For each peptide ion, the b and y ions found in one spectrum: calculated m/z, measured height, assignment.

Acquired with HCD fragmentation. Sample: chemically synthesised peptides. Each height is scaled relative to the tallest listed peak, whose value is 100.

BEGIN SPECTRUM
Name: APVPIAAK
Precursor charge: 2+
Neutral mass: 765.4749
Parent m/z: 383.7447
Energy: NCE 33
"m/z (Th)","Relative","Ion"
"695.445","5","y7"
"598.392","16","y6"
"499.324","100","y5"
"478.302","2","b5"
"402.271","8","y4"
"348.226","4","y7++"
"289.187","34","y3"
"268.166","4","b3"
"250.166","11","y5++"
"218.150","9","y2"
"169.097","38","b2"
"147.113","11","y1"
END SPECTRUM

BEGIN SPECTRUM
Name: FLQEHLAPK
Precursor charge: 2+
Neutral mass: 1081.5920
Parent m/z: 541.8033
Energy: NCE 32
"m/z (Th)","Relative","Ion"
"935.531","14","y8"
"839.441","35","b7"
"822.447","91","y7"
"768.404","21","b6"
"694.388","43","y6"
"655.320","16","b5"
"565.346","26","y5"
"518.261","4","b4"
"468.269","48","y8++"
"428.287","15","y4"
"420.224","1","b7++"
"411.727","19","y7++"
"389.218","9","b3"
"384.706","2","b6++"
"315.203","38","y3"
"283.176","2","y5++"
"261.160","34","b2"
"244.166","100","y2"
"147.113","18","y1"
END SPECTRUM

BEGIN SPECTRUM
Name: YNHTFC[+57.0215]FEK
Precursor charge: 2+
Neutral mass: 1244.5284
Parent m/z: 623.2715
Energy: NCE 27
"m/z (Th)","Relative","Ion"
"1099.430","13","b8"
"970.388","5","b7"
"968.429","41","y7"
"831.371","53","y6"
"823.319","7","b6"
"730.323","26","y5"
"663.289","3","b5"
"583.254","11","y4"
"541.740","36","y8++"
"516.220","12","b4"
"484.718","100","y7++"
"423.224","9","y3"
"415.172","22","b3"
"412.163","2","b6++"
"278.114","20","b2"
"276.155","7","y2"
"147.113","21","y1"
END SPECTRUM

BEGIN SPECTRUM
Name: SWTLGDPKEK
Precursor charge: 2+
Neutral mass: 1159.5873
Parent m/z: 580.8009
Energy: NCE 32
"m/z (Th)","Relative","Ion"
"887.483","77","y8"
"786.436","33","y7"
"673.352","42","y6"
"616.330","4","y5"
"537.285","2","y9++"
"501.303","100","y4"
"444.245","4","y8++"
"404.250","3","y3"
"393.721","2","y7++"
"375.166","17","b3"
"276.155","7","y2"
"274.119","61","b2"
"147.113","4","y1"
END SPECTRUM

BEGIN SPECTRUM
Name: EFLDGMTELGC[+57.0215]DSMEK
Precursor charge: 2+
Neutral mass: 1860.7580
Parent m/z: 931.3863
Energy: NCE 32
"m/z (Th)","Relative","Ion"
"1585.654","11","y14"
"1472.570","34","y13"
"1357.543","37","y12"
"1300.522","14","y11"
"1169.481","73","y10"
"1068.434","35","y9"
"939.391","62","y8"
"826.307","100","y7"
"769.286","21","y6"
"609.255","19","y5"
"494.228","46","y4"
"407.196","14","y3"
"390.202","4","b3"
"277.118","67","b2"
"276.155","16","y2"
"147.113","16","y1"
END SPECTRUM

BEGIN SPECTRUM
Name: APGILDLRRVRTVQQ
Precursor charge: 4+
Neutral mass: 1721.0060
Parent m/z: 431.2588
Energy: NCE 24
"m/z (Th)","Relative","Ion"
"578.357","1","y9++"
"567.314","5","b6"
"550.997","68","y14+++"
"525.986","1","b14+++"
"518.646","72","y13+++"
"499.639","3","y12+++"
"385.907","100","y9+++"
"169.097","3","b2"
"147.076","1","y1"
END SPECTRUM